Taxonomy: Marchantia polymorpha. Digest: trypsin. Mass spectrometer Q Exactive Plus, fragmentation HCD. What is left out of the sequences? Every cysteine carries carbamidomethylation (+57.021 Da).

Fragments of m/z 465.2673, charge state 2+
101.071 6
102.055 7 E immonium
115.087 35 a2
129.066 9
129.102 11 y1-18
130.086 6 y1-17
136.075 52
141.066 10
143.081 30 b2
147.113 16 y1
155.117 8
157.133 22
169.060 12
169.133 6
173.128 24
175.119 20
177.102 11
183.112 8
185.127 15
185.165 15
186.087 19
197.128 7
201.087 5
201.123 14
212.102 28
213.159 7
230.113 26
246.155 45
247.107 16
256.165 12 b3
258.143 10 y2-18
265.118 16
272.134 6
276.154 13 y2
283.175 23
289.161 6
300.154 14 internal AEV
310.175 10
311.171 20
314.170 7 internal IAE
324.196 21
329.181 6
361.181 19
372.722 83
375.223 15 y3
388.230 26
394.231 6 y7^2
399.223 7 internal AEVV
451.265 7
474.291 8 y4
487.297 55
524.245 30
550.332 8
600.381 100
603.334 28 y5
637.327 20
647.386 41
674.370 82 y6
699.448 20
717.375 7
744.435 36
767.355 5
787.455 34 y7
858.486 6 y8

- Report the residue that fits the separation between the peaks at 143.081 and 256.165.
  Subtraction gives 113.084, which matches the residue mass of leucine or isoleucine (L/I) (113.084).

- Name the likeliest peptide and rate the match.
  AAIAEVVEK (very strong)
Another precursor seems to contribute: GATVIVVNR [z=2] - b2 129.066, y1 175.119, b3 230.113, y2 289.161, b4 329.181, y3 388.230, y4 487.297, y5 600.381, y6 699.448